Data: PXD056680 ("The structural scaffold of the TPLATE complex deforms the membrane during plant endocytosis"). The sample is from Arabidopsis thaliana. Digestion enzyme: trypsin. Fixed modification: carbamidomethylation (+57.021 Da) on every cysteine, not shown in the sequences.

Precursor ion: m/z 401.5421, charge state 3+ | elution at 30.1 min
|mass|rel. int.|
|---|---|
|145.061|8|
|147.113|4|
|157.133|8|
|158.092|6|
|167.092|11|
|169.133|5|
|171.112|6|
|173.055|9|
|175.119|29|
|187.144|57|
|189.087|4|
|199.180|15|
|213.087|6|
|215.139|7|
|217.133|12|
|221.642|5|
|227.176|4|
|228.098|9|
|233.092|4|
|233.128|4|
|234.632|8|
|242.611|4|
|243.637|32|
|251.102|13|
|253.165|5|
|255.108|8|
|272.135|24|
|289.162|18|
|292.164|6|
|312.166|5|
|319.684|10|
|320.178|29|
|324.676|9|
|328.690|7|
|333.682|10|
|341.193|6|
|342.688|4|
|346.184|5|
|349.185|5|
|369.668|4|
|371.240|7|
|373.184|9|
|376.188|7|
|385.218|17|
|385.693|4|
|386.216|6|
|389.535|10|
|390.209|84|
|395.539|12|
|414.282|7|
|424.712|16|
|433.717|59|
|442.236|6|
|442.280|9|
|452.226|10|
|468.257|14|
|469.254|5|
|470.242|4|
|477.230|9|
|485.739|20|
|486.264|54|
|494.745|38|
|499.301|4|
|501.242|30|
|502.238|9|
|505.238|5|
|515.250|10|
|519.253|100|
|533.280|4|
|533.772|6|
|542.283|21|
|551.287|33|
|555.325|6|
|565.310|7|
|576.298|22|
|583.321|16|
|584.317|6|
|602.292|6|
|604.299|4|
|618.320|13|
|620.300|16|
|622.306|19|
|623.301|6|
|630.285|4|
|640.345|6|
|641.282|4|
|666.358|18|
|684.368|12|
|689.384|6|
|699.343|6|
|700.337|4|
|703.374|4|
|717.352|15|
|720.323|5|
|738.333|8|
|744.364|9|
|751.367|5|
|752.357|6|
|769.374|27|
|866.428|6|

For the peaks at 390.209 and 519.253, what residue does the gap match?
The gap is 129.044, which matches glutamate (E), residue mass 129.043.

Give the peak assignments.
158.092 y1-NH3
175.119 y1
187.144 a2
213.087 internal-DP
215.139 b2
234.632 b4-H2O++
243.637 b4++
272.135 y2-NH3
289.162 y2
292.164 b5++
333.682 b6-H2O++
342.688 b6++
371.240 b3
373.184 y3-NH3
385.218 internal-LRD
390.209 y3
395.539 precursor-H2O+++
468.257 b4-H2O
485.739 y8-H2O++
486.264 b4
494.745 y8++
501.242 y4-H2O
519.253 y4
542.283 y9-H2O++
551.287 y9++
555.325 a5
565.310 b5-H2O
583.321 b5
602.292 y5-H2O
620.300 y5
666.358 b6-H2O
684.368 b6
699.343 y6-H2O
717.352 y6

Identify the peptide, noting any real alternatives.
TLRDPTETNR
Est. probability: 99%